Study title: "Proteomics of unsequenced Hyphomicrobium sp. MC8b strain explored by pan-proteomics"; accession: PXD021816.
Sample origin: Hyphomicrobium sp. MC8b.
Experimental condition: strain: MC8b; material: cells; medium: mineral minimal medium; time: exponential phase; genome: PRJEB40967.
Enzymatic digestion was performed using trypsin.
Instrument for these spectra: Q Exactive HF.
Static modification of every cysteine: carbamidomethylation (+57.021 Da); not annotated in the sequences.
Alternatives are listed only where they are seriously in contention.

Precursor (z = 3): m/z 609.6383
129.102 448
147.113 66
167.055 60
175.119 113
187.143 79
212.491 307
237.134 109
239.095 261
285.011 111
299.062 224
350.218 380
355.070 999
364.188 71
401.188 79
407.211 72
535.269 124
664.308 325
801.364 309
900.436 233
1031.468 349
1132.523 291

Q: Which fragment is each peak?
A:
* 175.119 = y1
* 407.211 = y3
* 535.269 = y4
* 664.308 = y5
* 801.364 = y6
* 401.188 = y6++
* 900.436 = y7
* 1031.468 = y8
* 1132.523 = y9

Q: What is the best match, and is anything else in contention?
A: KTITNHTMVHEQMTR, probability 99%

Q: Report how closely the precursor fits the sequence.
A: The calculated value is m/z 609.6382, and the resulting error is +0.2 ppm.

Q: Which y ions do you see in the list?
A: y1, y3, y4, y5, y6, y7, y8 and y9.

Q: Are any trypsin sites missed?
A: 1, C-terminal to K1.

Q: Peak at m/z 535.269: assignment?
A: m/z 535.269, ion y4, the last 4 residues (QMTR), charge 1+.